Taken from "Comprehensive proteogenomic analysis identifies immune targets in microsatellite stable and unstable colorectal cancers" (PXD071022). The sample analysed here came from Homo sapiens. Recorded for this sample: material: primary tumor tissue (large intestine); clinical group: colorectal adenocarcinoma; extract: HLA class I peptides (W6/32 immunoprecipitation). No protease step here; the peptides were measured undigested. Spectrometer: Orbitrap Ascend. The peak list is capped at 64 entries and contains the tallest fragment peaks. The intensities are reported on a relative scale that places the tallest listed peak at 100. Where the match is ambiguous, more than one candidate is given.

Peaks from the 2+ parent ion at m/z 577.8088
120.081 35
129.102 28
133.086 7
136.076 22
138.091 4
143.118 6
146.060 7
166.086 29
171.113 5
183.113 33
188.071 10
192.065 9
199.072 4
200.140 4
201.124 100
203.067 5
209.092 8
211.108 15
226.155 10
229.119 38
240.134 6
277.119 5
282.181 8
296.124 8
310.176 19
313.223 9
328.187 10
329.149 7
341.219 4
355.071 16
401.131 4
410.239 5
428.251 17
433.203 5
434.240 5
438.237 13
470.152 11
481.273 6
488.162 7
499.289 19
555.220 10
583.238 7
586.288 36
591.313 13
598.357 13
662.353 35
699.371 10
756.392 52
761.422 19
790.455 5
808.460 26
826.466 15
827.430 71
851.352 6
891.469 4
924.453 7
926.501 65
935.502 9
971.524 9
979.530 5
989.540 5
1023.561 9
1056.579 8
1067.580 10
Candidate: EVVAGIKEYF - 99%
Mods: none
Explained intensity: 60%
Observed mass: 1153.603 Da
Order not shown by the fragments: E1-V2, K7-E8
Interpreted peaks: 120.081 F immonium; 136.076 Y immonium; 143.118 int VA-CO; 166.086 y1; 171.113 int VA; 201.124 a2; 211.108 b2-H2O; 229.119 b2; 310.176 b3-H2O; 328.187 b3; 329.149 y2; 341.219 int VAGI; 428.251 int GIKE; 438.237 b5-H2O; 586.288 y4; 699.371 y5; 756.392 y6; 808.460 b8-H2O; 826.466 b8; 827.430 y7; 926.501 y8; 971.524 b9-H2O; 989.540 b9